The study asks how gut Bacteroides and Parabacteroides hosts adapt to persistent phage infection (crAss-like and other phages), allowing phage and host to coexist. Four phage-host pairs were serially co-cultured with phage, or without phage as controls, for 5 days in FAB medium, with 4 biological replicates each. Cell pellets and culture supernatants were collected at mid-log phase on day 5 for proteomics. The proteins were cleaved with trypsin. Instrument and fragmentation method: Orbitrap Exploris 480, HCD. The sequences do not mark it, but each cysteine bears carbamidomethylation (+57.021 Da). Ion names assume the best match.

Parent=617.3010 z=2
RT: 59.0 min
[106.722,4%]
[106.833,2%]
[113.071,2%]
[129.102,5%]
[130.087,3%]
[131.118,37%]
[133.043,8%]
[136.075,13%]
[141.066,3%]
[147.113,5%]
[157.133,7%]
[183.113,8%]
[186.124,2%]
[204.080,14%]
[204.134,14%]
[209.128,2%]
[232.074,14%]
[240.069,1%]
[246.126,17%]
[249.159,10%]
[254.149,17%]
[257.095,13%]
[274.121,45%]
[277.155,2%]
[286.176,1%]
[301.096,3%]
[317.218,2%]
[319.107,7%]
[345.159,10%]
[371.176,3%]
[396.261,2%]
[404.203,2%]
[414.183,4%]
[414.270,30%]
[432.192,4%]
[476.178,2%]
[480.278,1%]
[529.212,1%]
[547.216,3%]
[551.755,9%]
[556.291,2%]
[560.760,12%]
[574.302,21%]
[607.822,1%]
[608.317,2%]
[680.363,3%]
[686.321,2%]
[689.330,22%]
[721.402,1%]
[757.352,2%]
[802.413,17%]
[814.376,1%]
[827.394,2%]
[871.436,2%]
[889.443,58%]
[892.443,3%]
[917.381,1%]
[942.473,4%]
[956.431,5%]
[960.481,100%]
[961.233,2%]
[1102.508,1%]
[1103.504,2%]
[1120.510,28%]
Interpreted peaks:
147.113	y1
204.134	y2
317.218	y3
414.270	y4
574.302	y5
689.330	y6
802.413	y7
889.443	y8
960.481	y9
1120.510	y10
560.760	y10 2+
274.121	b2
345.159	b3
432.192	b4
917.381	b8
129.102	y1-H2O
130.087	y1-NH3
186.124	y2-H2O
396.261	y4-H2O
871.436	y8-H2O
942.473	y9-H2O
1102.508	y10-H2O
551.755	y10-H2O 2+
414.183	b4-H2O
246.126	a2
204.080	int. CA-CO
232.074	int. CA
301.096	int. CAS-H2O
319.107	int. CAS
371.176	int. CPL
476.178	int. SLDC
133.043	immonium C(cam)
1103.504	y10-H2O 13C
Peptide matches:
1. ICASLDCPLGK - firm, 99%
Precursor mass error: -1.5 ppm; Matched intensity: 75%; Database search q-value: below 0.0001; Residues whose order the peaks leave open: none